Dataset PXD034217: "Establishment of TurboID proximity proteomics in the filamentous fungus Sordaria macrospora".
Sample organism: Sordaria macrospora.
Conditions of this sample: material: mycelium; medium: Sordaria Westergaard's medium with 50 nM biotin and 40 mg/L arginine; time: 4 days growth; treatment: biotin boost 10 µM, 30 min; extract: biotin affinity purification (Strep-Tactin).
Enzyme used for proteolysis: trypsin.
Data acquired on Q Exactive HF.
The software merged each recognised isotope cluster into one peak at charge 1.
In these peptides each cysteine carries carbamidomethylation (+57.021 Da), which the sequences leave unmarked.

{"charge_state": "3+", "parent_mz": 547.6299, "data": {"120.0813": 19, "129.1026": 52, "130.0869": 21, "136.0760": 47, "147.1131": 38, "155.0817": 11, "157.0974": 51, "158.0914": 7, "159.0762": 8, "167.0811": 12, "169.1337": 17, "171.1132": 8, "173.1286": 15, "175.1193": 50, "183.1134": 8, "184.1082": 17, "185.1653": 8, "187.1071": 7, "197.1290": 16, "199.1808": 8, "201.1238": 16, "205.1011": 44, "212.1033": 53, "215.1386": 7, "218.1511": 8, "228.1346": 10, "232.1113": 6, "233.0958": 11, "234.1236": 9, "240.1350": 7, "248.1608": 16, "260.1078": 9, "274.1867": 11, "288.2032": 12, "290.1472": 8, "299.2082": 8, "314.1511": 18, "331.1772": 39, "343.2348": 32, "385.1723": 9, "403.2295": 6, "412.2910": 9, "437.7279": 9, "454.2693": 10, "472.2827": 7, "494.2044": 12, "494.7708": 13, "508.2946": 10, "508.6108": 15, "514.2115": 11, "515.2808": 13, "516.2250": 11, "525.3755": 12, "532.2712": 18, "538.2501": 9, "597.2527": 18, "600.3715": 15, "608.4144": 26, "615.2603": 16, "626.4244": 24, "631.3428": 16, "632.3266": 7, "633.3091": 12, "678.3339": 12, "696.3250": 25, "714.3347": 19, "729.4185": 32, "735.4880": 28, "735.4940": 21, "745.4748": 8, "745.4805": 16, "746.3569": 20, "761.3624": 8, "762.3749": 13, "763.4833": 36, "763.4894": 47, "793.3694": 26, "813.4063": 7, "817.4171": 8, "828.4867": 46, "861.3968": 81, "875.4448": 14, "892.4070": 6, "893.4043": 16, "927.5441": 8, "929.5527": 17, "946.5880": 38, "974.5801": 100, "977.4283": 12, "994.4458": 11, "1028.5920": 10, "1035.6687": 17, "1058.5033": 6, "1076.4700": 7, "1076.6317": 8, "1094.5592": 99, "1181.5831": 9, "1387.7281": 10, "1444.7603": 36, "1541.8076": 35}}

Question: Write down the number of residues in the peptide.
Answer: 15 residues in total.

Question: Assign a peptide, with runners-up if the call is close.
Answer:
#1 VPGTEETVVEKEPVK [99%]

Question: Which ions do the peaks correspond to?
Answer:
129.1026	y1-H2O
130.0869	y1-NH3
147.1131	y1
169.1337	a2
197.1290	b2
343.2348	y3
454.2693	y4-H2O
472.2827	y4
600.3715	y5
696.3250	b7-H2O
714.3347	b7
729.4185	y6
813.4063	b8
828.4867	y7
927.5441	y8
1028.5920	y9
1387.7281	y12
1444.7603	y13
1541.8076	y14

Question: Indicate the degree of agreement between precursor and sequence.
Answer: We calculate m/z 547.6296, so the error is +0.6 ppm.

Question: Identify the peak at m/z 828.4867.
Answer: Assignment for m/z 828.4867: y7, i.e. the last 7 residues (VEKEPVK), charge 1+.